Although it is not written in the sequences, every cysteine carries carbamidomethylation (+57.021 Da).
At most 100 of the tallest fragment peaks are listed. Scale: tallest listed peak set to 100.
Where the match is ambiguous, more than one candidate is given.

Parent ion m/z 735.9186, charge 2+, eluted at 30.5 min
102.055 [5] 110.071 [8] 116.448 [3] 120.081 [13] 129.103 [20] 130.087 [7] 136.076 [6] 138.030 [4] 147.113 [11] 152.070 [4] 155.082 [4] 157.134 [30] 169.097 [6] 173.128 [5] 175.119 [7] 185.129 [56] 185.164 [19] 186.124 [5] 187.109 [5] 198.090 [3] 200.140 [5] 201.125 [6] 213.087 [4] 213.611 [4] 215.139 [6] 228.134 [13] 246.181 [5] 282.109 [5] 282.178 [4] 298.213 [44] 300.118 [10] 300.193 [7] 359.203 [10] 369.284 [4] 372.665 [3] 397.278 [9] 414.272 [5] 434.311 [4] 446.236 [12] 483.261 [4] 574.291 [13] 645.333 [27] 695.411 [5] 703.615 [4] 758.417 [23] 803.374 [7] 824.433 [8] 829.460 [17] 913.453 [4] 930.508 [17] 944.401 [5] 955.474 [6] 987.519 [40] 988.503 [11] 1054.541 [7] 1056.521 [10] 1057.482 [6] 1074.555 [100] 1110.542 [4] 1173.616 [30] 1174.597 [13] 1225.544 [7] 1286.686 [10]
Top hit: AILVSGTALAQSPSR - 99%
Modifications: none
Calculated monoisotopic mass: 1469.8202 Da
Precursor mass error: +1.7 ppm
Intensity explained: 62%
From protein: 5-dehydro-2-deoxygluconokinase (iolC, B0MIN0)
Precursor neutral mass: 1469.823 Da
Assignments: {"a2": 157.134, "int(VS-H2O)": 169.097, "y1": 175.119, "b2": 185.129, "int(VS)": 187.109, "b3": 298.213, "int(LVS)": 300.193, "y3": 359.203, "a4": 369.284, "b4": 397.278, "y4": 446.236, "y5": 574.291, "y6": 645.333, "b8-H2O": 695.411, "y7": 758.417, "y8": 829.460, "y9": 930.508, "y10": 987.519, "y11": 1074.555, "y12": 1173.616, "y13": 1286.686}

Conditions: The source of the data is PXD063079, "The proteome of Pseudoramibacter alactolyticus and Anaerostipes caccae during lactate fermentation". The study's record names Anaerostipes caccae and Pseudoramibacter alactolyticus. Sample details: material: cells; time: mid-exponential phase. Enzyme: trypsin. Mass spectrometer: Q Exactive. Fragmentation method: HCD.